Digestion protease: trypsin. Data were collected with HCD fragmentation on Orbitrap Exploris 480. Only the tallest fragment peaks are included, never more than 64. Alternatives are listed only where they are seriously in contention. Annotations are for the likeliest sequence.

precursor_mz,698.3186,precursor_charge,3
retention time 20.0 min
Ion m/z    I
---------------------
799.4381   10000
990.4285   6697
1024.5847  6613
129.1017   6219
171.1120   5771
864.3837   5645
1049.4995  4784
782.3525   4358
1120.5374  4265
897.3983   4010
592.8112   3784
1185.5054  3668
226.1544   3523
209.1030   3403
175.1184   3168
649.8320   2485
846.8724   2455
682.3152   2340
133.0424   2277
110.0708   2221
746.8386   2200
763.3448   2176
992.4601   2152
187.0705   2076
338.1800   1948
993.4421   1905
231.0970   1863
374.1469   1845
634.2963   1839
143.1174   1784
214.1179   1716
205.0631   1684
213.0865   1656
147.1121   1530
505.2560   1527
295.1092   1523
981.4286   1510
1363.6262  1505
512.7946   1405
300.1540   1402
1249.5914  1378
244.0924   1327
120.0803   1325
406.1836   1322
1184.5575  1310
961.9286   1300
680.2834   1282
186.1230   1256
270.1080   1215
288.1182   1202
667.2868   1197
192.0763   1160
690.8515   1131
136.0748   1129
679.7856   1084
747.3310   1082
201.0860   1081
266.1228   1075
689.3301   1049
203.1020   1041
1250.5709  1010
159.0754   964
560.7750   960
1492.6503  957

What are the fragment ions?
y1 +R at 175.1184, y3 +C(cam)A at 406.1836, y4 +V at 505.2560, y5 +E at 634.2963, y6 +E at 763.3448, y7 +T at 864.3837, y9 +GK at 1049.4995, y10 +A at 1120.5374, y10++ at 560.7750, y11 +E at 1249.5914, y12 +N at 1363.6262, y12++ at 682.3152, y13 +E at 1492.6503, y13++ at 746.8386, y14++ +A at 782.3525, y15++ +E at 846.8724, y16++ +T at 897.3983, y17++ +E at 961.9286, y18++ +G at 990.4285, b2 +IG at 171.1120, b3 +E at 300.1540, y18-H2O++ at 981.4286, a2 at 143.1174, int GE-CO at 159.0754, int GK at 186.1230, int GE at 187.0705, int EA at 201.0860, int ET-CO at 203.1020, int ET-H2O at 213.0865, int ET at 231.0970, int EN at 244.0924, int GET-H2O at 270.1080, int GET at 288.1182, immonium C(cam) at 133.0424

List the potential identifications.
IGETEAENEAGKTEEVC(cam)AR
Probability correct: 0.99
Close rivals: -

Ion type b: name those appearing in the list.
b2 and b3.

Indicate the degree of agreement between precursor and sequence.
The error is -1.9 ppm, given a calculated m/z of 698.3199.

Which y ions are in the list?
y1, y3, y4, y5, y6, y7, y9, y10, y11, y12, y13, y14, y15, y16, y17 and y18.

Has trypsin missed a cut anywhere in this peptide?
The sequence shows 1: after K12.